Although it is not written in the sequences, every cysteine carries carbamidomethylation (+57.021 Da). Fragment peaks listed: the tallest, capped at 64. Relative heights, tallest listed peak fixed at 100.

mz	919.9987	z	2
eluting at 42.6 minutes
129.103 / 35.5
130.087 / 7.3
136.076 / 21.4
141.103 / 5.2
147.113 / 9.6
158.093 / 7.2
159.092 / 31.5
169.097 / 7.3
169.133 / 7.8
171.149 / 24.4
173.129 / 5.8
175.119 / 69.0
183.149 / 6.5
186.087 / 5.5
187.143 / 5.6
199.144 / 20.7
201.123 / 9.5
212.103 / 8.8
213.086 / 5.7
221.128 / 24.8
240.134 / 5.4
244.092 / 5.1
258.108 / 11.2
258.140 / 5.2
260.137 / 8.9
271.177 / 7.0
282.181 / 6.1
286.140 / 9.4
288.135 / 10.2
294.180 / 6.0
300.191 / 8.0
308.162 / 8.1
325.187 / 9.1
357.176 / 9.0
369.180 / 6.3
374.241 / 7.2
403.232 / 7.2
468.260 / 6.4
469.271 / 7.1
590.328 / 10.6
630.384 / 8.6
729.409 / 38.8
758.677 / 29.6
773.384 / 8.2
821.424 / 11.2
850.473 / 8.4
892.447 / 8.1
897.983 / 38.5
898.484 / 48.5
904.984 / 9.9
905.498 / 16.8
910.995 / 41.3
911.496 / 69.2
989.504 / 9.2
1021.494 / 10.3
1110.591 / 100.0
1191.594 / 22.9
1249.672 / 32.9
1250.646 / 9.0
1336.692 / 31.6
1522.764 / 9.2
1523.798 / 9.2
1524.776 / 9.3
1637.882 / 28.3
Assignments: immonium Y 136.076; y1-NH3+ 158.093; immonium W 159.092; a2+ 171.149; VT-CO internal 173.129; y1+ 175.119; b2+ 199.144; VT internal 201.123; TW-CO internal 260.137; y2-NH3+ 271.177; b3-H2O+ 282.181; TW internal 288.135; b3+ 300.191; b4-H2O+ 468.260; y6+ 590.328; b6+ 729.409; y8+ 850.473; precursor-H2O++ 910.995; precursor-NH3++ 911.496; b8+ 989.504; y10+ 1110.591; b10+ 1249.672; y12-NH3+ 1336.692; y13-NH3+ 1522.764
Rank 1: VVTWSRPYFLGTGSIR
Match confidence: 90%
Close rivals: none
Precursor mass error: -0.6 ppm
Explained intensity: 54%
Cleavages seen: 6 of 15
Protein: Microprocessor complex subunit DGCR8 (DGCR8, Q8WYQ5)
Protein positions: 326-341
Measured neutral mass: 1837.983 Da
Order not fixed by the main ion series: W4-R6, P7-Y8, F9-L10, G11-I15

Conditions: Sample species: Homo sapiens. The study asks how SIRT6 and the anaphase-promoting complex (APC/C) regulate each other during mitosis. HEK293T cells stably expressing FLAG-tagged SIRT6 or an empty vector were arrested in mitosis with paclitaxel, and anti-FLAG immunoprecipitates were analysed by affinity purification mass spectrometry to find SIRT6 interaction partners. Protein cleavage by trypsin. Measured on Q Exactive HF (HCD).